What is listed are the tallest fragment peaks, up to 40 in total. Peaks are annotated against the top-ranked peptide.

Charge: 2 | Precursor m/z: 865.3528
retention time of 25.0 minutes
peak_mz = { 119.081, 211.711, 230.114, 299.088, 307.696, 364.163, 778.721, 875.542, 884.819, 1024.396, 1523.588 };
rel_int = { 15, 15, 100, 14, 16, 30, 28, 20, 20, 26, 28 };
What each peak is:
  364.163 y3+ +C[+57.0215]GK
  1024.396 y8+
  230.114 b2+ +TQ
Possible sequences:
  TQYANQSSC[+57.0215]YYC[+57.0215]GK, 0.60

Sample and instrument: The sample was obtained from Paramecium tetraurelia. The study asks how the Paramecium PiggyMac (Pgm) domesticated transposase and its PgmL partners are targeted during programmed DNA elimination. Proximity labelling proteomes of Pgm and PgmL4a revealed condensin I subunits, and immunoprecipitations of a developmental condensin tested its physical links to the cleavage machinery. The peptides come from proteins digested with trypsin. Instrument of acquisition: timsTOF Pro 2.